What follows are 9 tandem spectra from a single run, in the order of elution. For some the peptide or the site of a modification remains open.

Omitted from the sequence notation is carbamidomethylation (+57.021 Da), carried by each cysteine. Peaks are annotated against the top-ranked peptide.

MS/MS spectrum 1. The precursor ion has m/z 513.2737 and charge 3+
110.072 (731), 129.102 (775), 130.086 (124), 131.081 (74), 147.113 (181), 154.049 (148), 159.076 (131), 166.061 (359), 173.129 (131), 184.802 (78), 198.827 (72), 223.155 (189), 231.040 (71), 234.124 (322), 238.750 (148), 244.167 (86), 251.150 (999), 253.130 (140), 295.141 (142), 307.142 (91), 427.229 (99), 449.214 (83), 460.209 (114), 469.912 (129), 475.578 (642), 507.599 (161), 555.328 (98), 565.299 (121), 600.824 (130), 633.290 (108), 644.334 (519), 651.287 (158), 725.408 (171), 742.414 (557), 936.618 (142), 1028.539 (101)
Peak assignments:
- 147.11: y1 +K
- 742.41: y7
- 1028.54: y10 +SAQ
- 565.30: y11++ +T
- 600.82: y12++ +A
- 644.33: y13++ +S
- 475.58: y14+++ +H
- 251.15: b2 +LH
- 129.10: y1-H2O
- 130.09: y1-NH3
- 725.41: y7-NH3
- 427.23: y8-NH3++
- 223.16: a2
- 507.60: p-NH3+++
- 131.08: internal SA-CO
- 159.08: internal SA
- 110.07: immonium H
Suggested sequence: LHSATSAQPRPGSTK - good
Precursor error: -1.0 ppm
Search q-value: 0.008

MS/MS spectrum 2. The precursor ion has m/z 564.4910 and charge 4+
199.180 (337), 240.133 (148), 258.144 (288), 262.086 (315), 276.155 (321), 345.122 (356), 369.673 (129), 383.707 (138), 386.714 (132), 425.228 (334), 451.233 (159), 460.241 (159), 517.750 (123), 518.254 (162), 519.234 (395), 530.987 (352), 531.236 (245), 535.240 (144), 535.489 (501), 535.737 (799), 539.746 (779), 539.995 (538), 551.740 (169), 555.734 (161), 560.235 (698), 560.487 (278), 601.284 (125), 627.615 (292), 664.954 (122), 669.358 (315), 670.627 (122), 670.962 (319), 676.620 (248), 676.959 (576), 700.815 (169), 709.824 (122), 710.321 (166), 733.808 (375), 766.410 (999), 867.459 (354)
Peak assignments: no ion series assigned
Suggested sequence: unidentified

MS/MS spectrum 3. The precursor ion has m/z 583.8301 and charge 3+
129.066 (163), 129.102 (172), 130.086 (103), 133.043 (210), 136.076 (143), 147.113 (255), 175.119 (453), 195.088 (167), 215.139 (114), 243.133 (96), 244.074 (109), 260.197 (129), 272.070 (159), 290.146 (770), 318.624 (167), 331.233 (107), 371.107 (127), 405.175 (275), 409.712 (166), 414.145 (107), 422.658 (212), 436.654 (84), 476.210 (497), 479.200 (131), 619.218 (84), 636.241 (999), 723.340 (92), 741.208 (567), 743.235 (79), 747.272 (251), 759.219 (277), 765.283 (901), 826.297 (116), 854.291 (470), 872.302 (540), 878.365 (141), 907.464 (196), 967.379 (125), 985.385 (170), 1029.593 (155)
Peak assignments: no ion series assigned
Suggested sequence: not identified

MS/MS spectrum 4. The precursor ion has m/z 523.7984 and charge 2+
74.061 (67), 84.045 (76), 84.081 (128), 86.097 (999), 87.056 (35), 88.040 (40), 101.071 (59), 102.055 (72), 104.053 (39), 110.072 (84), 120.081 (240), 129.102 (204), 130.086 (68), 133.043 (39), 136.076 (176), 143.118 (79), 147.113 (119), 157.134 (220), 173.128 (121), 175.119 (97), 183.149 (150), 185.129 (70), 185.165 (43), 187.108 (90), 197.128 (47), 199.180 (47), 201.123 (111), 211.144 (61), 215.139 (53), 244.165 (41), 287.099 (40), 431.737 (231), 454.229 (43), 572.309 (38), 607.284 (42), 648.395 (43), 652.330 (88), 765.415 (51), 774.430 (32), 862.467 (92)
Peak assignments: no ion series assigned
Suggested sequence: none found

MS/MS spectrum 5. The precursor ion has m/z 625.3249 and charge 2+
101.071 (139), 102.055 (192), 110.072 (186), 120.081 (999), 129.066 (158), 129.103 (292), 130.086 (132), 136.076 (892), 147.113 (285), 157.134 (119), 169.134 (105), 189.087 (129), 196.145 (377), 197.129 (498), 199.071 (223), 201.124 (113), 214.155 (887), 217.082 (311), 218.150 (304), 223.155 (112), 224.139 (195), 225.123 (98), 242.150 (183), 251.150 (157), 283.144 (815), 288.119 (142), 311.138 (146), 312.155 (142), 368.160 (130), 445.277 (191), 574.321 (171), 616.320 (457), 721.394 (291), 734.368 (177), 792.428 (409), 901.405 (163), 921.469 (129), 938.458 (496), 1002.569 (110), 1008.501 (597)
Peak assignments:
- 147.11: y1 +K
- 218.15: y2 +A
- 445.28: y4 +NI
- 574.32: y5 +E
- 721.39: y6 +F
- 792.43: y7 +A
- 921.47: y8 +E
- 1008.50: y9 +S
- 242.15: b2 +QI
- 129.10: y1-H2O
- 130.09: y1-NH3
- 201.12: y2-NH3
- 224.14: b2-H2O
- 225.12: b2-NH3
- 312.16: b3-NH3
- 901.41: b8-H2O
- 101.07: a1
- 214.16: a2
- 616.32: p-H2O++
- 189.09: internal SE-CO
- 199.07: internal SE-H2O
- 217.08: internal SE
- 288.12: internal SEA
- 102.06: immonium E
- 120.08: immonium F
Suggested sequence: QISEAFENIAK - tentative; else QISEAFENLAK - tentative
The sequence fits with Ile and with Leu.

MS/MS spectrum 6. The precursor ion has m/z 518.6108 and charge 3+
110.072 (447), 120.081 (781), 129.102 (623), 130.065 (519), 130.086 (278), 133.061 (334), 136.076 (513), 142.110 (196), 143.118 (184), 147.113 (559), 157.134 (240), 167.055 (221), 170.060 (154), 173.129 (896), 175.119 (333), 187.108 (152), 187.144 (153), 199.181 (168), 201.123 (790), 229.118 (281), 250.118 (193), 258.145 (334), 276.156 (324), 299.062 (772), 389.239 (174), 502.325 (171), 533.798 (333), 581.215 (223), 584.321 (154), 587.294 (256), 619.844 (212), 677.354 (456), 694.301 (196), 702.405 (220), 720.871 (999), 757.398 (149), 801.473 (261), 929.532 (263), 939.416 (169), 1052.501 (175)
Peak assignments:
- 147.11: y1 +K
- 276.16: y2 +E
- 389.24: y3 +L
- 502.33: y4 +L
- 702.41: y6 +AE
- 801.47: y7 +V
- 929.53: y8 +Q
- 533.80: y9++ +H
- 584.32: y10++ +T
- 619.84: y11++ +A
- 677.35: y12++ +D
- 720.87: y13++ +S
- 201.12: b2 +LS
- 1052.50: b10
- 129.10: y1-H2O
- 130.09: y1-NH3
- 258.15: y2-H2O
- 173.13: a2
- 110.07: immonium H
Suggested sequence: LSDATHQVAELLEK - firm
Precursor error: +0.6 ppm
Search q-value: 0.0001

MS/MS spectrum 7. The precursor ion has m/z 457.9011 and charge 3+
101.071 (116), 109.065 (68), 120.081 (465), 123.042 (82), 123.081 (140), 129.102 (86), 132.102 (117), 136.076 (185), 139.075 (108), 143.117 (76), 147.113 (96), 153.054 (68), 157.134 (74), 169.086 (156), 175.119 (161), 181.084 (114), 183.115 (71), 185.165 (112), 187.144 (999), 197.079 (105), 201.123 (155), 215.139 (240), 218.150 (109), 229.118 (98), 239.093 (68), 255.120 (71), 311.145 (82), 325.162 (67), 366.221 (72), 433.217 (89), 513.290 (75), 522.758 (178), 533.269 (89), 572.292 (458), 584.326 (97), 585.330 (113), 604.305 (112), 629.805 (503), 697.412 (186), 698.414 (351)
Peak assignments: no ion series assigned
Suggested sequence: unknown

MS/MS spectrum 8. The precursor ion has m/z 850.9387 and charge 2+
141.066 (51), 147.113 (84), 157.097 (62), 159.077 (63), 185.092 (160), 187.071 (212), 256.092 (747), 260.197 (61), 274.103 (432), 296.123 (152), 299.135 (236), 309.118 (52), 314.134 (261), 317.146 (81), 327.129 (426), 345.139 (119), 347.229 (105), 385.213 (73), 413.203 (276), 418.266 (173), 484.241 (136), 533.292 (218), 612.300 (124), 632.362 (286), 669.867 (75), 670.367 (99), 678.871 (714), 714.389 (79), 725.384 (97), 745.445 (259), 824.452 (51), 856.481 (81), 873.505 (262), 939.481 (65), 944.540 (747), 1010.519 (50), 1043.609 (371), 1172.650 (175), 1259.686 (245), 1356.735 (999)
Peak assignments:
- 147.11: y1 +K
- 260.20: y2 +L
- 347.23: y3 +S
- 418.27: y4 +A
- 533.29: y5 +D
- 632.36: y6 +V
- 745.45: y7 +I
- 873.51: y8 +Q
- 944.54: y9 +A
- 1043.61: y10 +V
- 1172.65: y11 +E
- 1259.69: y12 +S
- 1356.74: y13 +P
- 678.87: y13++
- 714.39: y14++ +A
- 187.07: b2 +AD
- 274.10: b3 +S
- 345.14: b4 +A
- 856.48: y8-NH3
- 669.87: y13-H2O++
- 256.09: b3-H2O
- 327.13: b4-H2O
- 159.08: a2
- 317.15: a4
- 157.10: internal PS-CO
- 185.09: internal PS
- 296.12: internal PSE-H2O
- 314.13: internal PSE
- 413.20: internal PSEV
- 484.24: internal PSEVA
- 612.30: internal PSEVAQ
- 670.37: y13-H2O++ 13C
Suggested sequence: ADSAPSEVAQIVDASLK - firm
Precursor error: +0.0 ppm
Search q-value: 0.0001

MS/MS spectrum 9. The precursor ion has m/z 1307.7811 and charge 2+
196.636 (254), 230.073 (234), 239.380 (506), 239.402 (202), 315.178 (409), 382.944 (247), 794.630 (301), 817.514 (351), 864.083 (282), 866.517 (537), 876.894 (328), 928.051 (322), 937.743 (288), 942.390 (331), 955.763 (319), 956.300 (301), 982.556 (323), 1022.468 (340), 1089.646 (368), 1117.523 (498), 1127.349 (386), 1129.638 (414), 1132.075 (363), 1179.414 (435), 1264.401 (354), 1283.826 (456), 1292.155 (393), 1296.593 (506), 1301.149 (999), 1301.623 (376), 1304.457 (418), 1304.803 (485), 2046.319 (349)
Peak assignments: no ion series assigned
Suggested sequence: no reliable match

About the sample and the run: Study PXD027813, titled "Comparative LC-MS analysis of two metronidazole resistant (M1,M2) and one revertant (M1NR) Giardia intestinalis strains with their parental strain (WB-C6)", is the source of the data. The sample was taken from Giardia lamblia ATCC 50803. Sample conditions: material: trophozoite cells; medium: TYI-S-33; strain: WB-C6; genotype: parental, metronidazole sensitive. Digested with trypsin. How were the spectra acquired? On Q Exactive Plus, using HCD.